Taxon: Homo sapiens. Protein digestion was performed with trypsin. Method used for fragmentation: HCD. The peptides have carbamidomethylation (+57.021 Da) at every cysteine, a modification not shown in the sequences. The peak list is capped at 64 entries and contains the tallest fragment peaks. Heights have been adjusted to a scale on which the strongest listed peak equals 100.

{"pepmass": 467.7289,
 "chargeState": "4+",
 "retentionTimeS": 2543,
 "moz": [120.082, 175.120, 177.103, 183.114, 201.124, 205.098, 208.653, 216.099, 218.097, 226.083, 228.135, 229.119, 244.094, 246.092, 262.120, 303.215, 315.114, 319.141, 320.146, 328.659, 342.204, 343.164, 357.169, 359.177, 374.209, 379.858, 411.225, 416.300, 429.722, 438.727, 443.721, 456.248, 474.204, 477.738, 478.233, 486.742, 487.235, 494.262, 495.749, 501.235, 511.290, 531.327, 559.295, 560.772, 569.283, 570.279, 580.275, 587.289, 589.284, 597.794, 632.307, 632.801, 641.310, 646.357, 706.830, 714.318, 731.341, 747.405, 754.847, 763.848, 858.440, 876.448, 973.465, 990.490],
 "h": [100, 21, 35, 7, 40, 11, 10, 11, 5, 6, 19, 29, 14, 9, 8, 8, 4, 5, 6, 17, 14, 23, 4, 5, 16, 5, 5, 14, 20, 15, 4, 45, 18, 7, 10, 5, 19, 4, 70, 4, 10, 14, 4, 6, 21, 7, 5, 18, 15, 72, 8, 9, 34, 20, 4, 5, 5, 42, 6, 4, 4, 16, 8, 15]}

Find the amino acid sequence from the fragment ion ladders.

The precursor sits at m/z 467.7289 with charge 4+, so the neutral mass is 1866.886 Da.

Stepping through the y ions from the C-terminus, beginning from water plus a proton (19.018):
y1 175.120: +156.102 = R
y2 303.215: +128.095 = K
y3 416.300: +113.085 = L/I
y4 531.327: +115.027 = D
y5 646.357: +115.030 = D
y6 747.405: +101.048 = T
y7 876.448: +129.043 = E
y8 990.490: +114.042 = N
The last y ion falls 877.40 short of MH+, which corresponds to a gap, left open

The b ladder begins at 1.007 (a proton) and is read from the N-terminus:
b2 229.119: +228.112 = tentatively D + L/I, or E + V, or M + P, order unknown
b3 342.204: +113.085 = L/I
b4 456.248: +114.044 = N
b5 587.289: +131.041 = M
b7 731.341: +144.052 = tentatively G + S, order unknown

From b 731.341, y 990.490 and the neutral mass: 147.07 = F

Reading, N- to C-terminus: [228.112]LNM[144.052]FNETDDLKR (unresolved stretches are given as masses). L stands for leucine or isoleucine, which have the same mass.

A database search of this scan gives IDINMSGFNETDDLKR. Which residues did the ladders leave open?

228.112: ID, 228.111 by calculation
144.052: SG, 144.053 by calculation
Calculated mass 1866.878 Da; observed 1866.886 Da.

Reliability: confident
Peak identities: 120.08: F immonium | 175.12: y1 | 177.10: int(GF-CO) | 201.12: a2 | 205.10: int(GF) | 208.65: y3++ | 216.10: int(NE-CO) | 218.10: int(NM-CO) | 226.08: int(NE-H2O) | 228.14: int(IN) | 229.12: b2 | 244.09: int(NE) | 246.09: int(NM) | 262.12: int(FN) | 303.22: y2 | 319.14: int(GFN) | 342.20: b3 | 343.16: int(DIN) | 359.18: int(INM) | 374.21: y6++ | 379.86: y9+++ | 416.30: y3 | 429.72: y7-H2O++ | 438.73: y7++ | 456.25: b4 | 474.20: int(DINM) | 486.74: y8-H2O++ | 487.24: y8-NH3++ | 495.75: y8++ | 531.33: y4 | 559.30: a5 | 560.77: y9-NH3++ | 569.28: y9++ | 587.29: b5 | 589.28: y10-NH3++ | 597.79: y10++ | 632.31: y11-H2O++ | 632.80: y11-NH3++ | 641.31: y11++ | 646.36: y5 | 706.83: y12++ | 714.32: b7-NH3 | 731.34: b7 | 747.41: y6 | 754.85: y13-H2O++ | 763.85: y13++ | 858.44: y7-H2O | 876.45: y7 | 973.47: y8-NH3 | 990.49: y8